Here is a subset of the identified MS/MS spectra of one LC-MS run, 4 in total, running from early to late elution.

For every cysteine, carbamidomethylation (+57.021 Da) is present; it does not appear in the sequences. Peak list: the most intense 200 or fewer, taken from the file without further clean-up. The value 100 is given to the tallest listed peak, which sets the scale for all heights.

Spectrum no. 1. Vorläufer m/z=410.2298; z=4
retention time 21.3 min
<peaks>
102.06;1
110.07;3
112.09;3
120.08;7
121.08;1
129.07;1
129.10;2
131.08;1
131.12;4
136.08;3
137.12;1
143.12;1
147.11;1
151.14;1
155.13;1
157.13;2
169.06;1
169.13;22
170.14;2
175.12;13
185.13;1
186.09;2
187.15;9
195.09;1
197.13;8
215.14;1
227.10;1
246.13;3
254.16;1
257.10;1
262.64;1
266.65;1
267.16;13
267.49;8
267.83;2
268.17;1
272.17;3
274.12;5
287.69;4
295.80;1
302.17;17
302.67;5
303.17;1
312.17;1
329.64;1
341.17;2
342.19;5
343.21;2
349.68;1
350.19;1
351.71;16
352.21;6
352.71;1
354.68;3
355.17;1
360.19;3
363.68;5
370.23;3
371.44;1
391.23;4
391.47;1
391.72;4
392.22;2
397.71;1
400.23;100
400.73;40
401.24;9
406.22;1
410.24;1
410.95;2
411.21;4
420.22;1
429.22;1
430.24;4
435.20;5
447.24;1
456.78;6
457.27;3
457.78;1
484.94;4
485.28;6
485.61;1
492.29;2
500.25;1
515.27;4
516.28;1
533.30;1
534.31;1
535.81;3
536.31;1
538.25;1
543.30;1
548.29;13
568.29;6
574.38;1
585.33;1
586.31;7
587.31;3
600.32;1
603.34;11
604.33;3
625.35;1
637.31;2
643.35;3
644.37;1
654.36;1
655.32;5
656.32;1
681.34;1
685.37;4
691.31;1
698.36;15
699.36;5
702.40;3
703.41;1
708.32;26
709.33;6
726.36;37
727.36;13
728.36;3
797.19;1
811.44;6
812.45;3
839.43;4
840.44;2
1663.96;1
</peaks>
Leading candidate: GQRPESALPVAGSGRR (0.99)
Error: +8.7 ppm; Share of listed intensity explained: 75%; Protein match: Proteasome subunit beta type-8 (PSMB8, P28062)
Interpreted peaks: y1+ 175.12 | y5++ 266.65 | y6+ 603.34 | y6++ 302.17 | y7+ 702.40 | y7++ 351.71 | y8++ 400.23 | y8+++ 267.16 | y9++ 456.78 | y10++ 492.29 | y11++ 535.81 | y14+++ 484.94 | b2+ 186.09 | b3+ 342.19 | b5+ 568.29 | b6+ 655.32 | b7+ 726.36 | b7++ 363.68 | b8+ 839.43 | b8++ 420.22 | y5-NH3+ 515.27 | y6-H2O+ 585.33 | y6-NH3+ 586.31 | y7-NH3+ 685.37 | y8-H2O++ 391.23 | y8-NH3++ 391.72 | b2-NH3+ 169.06 | b6-H2O+ 637.31 | b7-H2O++ 354.68 | b7-NH3++ 355.17 | a7+ 698.36 | a8+ 811.44 | internal AG 129.07 | internal AL-CO 157.13 | internal PV-CO 169.13 | internal AL 185.13 | internal PV 197.13 | internal PE 227.10 | internal RP 254.16 | internal PVA 268.17 | immonium E 102.06 | immonium R-NH3 112.09 | internal PV-CO M+1 170.14 | y8+++ M+1 267.49 | y8+++ M+2 267.83 | y6++ M+1 302.67 | y6++ M+2 303.17 | y7++ M+1 352.21 | y7++ M+2 352.71 | y8-NH3++ M+1 392.22 | y8++ M+1 400.73 | y8++ M+2 401.24 | y9++ M+1 457.27 | y9++ M+2 457.78 | y14+++ M+1 485.28 | y14+++ M+2 485.61 | y5-NH3+ M+1 516.28 | y11++ M+1 536.31 | y6-NH3+ M+1 587.31 | y6+ M+1 604.33 | b6+ M+1 656.32 | a7+ M+1 699.36 | y7+ M+1 703.41 | b7+ M+1 727.36 | b7+ M+2 728.36 | a8+ M+1 812.45 | b8+ M+1 840.44

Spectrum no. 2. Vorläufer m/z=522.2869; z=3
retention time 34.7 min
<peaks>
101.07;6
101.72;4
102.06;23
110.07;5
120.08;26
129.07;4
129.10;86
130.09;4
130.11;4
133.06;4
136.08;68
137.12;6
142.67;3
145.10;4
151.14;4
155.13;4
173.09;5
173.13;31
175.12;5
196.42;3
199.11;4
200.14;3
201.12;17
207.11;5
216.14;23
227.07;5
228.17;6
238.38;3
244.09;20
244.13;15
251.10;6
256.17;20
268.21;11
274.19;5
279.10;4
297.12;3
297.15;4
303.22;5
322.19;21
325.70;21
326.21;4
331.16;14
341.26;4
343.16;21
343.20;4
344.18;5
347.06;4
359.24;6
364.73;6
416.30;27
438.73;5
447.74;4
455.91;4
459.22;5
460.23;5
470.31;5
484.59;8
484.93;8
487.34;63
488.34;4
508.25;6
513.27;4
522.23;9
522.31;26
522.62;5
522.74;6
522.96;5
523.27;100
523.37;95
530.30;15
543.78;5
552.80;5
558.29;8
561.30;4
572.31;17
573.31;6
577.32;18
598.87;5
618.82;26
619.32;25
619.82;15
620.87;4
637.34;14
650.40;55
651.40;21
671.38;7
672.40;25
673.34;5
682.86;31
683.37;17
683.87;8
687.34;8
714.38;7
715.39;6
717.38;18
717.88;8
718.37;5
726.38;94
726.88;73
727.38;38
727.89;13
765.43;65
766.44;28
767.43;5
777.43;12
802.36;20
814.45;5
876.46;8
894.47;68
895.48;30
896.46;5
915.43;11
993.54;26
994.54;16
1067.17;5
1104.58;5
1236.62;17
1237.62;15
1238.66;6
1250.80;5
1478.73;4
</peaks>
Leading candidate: ISKDQVEDYALRK (0.99)
Error: +8.4 ppm; Share of listed intensity explained: 64%; Protein match: Methionine synthase (MTR, Q99707)
Interpreted peaks: y2+ 303.22 | y3+ 416.30 | y4+ 487.34 | y5+ 650.40 | y5++ 325.70 | y6+ 765.43 | y7+ 894.47 | y7++ 447.74 | y8+ 993.54 | y9++ 561.30 | y10++ 618.82 | y11++ 682.86 | y12++ 726.38 | y12+++ 484.59 | b2+ 201.12 | b5+ 572.31 | b6+ 671.38 | y1-H2O+ 129.10 | y1-NH3+ 130.09 | y3-NH3++ 200.14 | y4-NH3+ 470.31 | y7-H2O+ 876.46 | y7-H2O++ 438.73 | y9-NH3+ 1104.58 | y9-NH3++ 552.80 | y12-H2O++ 717.38 | a2+ 173.13 | internal SK 216.14 | internal DQ 244.09 | internal KD 244.13 | internal DY-CO 251.10 | internal DY 279.10 | internal SKD 331.16 | internal DQV 343.16 | internal SKDQ 459.22 | immonium Q 101.07 | immonium E 102.06 | immonium Y 136.08 | y1-H2O+ M+1 130.11 | y5++ M+1 326.21 | y12+++ M+1 484.93 | y4+ M+1 488.34 | b5+ M+1 573.31 | y10++ M+1 619.32 | y10++ M+2 619.82 | y5+ M+1 651.40 | y11++ M+1 683.37 | y11++ M+2 683.87 | y12-H2O++ M+1 717.88 | y12-H2O++ M+2 718.37 | y12++ M+1 726.88 | y12++ M+2 727.38 | y12++ M+3 727.89 | y6+ M+1 766.44 | y7+ M+1 895.48 | y8+ M+1 994.54

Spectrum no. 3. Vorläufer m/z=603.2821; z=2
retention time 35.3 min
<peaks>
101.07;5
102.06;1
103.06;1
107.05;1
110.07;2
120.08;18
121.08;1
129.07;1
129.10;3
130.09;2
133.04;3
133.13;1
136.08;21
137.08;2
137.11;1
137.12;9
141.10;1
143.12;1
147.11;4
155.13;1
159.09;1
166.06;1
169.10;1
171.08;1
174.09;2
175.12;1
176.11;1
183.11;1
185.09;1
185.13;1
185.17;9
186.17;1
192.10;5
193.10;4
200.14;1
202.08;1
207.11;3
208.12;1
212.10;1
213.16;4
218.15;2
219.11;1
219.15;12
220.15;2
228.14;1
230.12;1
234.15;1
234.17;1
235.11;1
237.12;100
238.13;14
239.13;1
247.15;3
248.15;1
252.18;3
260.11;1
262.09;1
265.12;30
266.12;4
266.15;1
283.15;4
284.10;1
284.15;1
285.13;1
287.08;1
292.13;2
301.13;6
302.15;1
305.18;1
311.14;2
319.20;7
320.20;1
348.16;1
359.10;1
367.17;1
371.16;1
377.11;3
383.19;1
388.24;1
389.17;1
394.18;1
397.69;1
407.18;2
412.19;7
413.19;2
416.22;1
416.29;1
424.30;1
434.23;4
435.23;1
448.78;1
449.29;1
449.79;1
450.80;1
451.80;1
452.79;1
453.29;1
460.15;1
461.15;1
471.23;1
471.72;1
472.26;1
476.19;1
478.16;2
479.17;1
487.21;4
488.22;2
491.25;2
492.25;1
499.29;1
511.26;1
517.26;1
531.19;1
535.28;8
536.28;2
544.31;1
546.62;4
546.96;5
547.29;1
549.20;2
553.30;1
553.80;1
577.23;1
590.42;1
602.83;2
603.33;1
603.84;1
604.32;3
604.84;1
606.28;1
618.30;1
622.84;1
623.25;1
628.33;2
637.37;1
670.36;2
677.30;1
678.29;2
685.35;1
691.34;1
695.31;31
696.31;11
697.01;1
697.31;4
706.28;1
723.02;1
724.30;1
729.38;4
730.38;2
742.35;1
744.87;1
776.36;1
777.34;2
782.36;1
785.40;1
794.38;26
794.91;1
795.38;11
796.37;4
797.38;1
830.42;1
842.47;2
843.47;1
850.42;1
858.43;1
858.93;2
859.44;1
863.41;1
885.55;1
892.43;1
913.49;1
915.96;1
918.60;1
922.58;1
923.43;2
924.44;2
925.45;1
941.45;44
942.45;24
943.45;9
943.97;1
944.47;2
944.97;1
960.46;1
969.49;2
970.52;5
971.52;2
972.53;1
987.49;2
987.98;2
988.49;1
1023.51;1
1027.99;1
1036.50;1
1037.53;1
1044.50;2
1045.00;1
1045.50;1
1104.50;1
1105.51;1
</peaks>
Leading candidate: TYFVCTDTAK (0.99)
Error: +5.2 ppm; Share of listed intensity explained: 71%; Protein match: Adenylate cyclase type 7 (ADCY7, P51828)
Interpreted peaks: y1+ 147.11 | y2+ 218.15 | y3+ 319.20 | y4+ 434.23 | y5+ 535.28 | y6+ 695.31 | y6++ 348.16 | y7+ 794.38 | y7++ 397.69 | y8+ 941.45 | y8++ 471.23 | y9+ 1104.50 | b2+ 265.12 | b3+ 412.19 | b4+ 511.26 | y1-H2O+ 129.10 | y1-NH3+ 130.09 | y2-H2O+ 200.14 | y4-H2O+ 416.22 | y5-H2O+ 517.26 | y6-H2O+ 677.30 | y6-NH3+ 678.29 | y7-H2O+ 776.36 | y8-H2O+ 923.43 | b3-H2O+ 394.18 | a2+ 237.12 | internal FV-CO 219.15 | internal FV 247.15 | internal VC 260.11 | internal CT 262.09 | internal YF-CO 283.15 | internal YF 311.14 | internal CTD-H2O 359.10 | internal CTD 377.11 | internal TDTA 389.17 | internal FVC 407.18 | internal VCTD 476.19 | internal CTDT 478.16 | immonium F 120.08 | immonium C(cam) 133.04 | immonium Y 136.08 | immonium F M+1 121.08 | immonium Y M+1 137.08 | internal FV-CO M+1 220.15 | a2+ M+1 238.13 | a2+ M+2 239.13 | internal FV M+1 248.15 | b2+ M+1 266.12 | internal YF-CO M+1 284.15 | y3+ M+1 320.20 | b3+ M+1 413.19 | y4+ M+1 435.23 | internal CTDT M+1 479.17 | y5+ M+1 536.28 | y6+ M+1 696.31 | y6+ M+2 697.31 | y7+ M+1 795.38 | y8-H2O+ M+1 924.44 | y8+ M+1 942.45 | y8+ M+2 943.45 | y9+ M+1 1105.51

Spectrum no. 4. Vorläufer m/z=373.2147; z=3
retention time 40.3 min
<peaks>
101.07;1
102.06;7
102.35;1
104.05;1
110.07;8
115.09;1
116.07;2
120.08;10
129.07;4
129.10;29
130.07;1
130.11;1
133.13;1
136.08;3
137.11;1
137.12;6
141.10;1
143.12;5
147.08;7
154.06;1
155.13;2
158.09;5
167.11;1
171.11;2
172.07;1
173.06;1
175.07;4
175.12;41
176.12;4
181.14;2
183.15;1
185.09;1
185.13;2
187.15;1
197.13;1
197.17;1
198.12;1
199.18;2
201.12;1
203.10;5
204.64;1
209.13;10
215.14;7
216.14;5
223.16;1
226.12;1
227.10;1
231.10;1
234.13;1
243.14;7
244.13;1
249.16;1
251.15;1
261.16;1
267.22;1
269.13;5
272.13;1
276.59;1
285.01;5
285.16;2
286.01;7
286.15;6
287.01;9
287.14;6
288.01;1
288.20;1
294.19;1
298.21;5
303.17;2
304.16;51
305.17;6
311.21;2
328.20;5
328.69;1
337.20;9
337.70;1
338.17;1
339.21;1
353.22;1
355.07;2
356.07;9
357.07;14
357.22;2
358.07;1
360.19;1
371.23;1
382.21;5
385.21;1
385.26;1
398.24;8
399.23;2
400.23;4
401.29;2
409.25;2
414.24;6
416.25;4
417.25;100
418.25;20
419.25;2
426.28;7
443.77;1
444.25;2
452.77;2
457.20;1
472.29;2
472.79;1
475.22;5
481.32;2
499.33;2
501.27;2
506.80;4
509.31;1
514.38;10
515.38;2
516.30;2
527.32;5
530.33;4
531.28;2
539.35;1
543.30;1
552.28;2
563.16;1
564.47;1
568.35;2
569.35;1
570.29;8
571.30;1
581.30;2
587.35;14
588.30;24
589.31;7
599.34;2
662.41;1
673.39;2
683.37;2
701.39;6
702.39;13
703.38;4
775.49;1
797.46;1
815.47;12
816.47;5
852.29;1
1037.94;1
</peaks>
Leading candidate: SSKLDGLLER (0.99)
Error: +7.5 ppm; Share of listed intensity explained: 61%; Protein match: Nucleosome-remodeling factor subunit BPTF (BPTF, Q12830)
Interpreted peaks: y1+ 175.12 | y2+ 304.16 | y3+ 417.25 | y3++ 209.13 | y4+ 530.33 | y5+ 587.35 | y6+ 702.39 | y7+ 815.47 | y8++ 472.29 | b2+ 175.07 | b3+ 303.17 | b4+ 416.25 | b5+ 531.28 | b6+ 588.30 | b7+ 701.39 | y1-NH3+ 158.09 | y2-H2O+ 286.15 | y2-NH3+ 287.14 | y3-H2O+ 399.23 | y3-NH3+ 400.23 | y5-H2O+ 569.35 | y7-H2O+ 797.46 | y9-H2O++ 506.80 | b3-H2O+ 285.16 | b4-H2O+ 398.24 | b6-H2O+ 570.29 | b7-H2O+ 683.37 | a2+ 147.08 | a7+ 673.39 | internal GL-CO 143.12 | internal GL 171.11 | internal DG 173.06 | internal SK-H2O 198.12 | internal LE-CO 215.14 | internal SK 216.14 | internal LE 243.14 | internal KLD 357.22 | internal KLDG 414.24 | internal SKLD 444.25 | immonium E 102.06 | y1+ M+1 176.12 | y2+ M+1 305.17 | y3+ M+1 418.25 | y3+ M+2 419.25 | y8++ M+1 472.79 | b6-H2O+ M+1 571.30 | y6+ M+1 703.38

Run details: The biological source of the sample is Homo sapiens. Conditions of this sample: extract: whole proteome; method: triplex SILAC (light/medium/heavy), basic reversed-phase fractionation, Q Exactive; silac mix: light DMSO, medium lenalidomide 1 uM, heavy lenalidomide 10 uM; fraction: 21. Digest: trypsin. Dissociation method: HCD.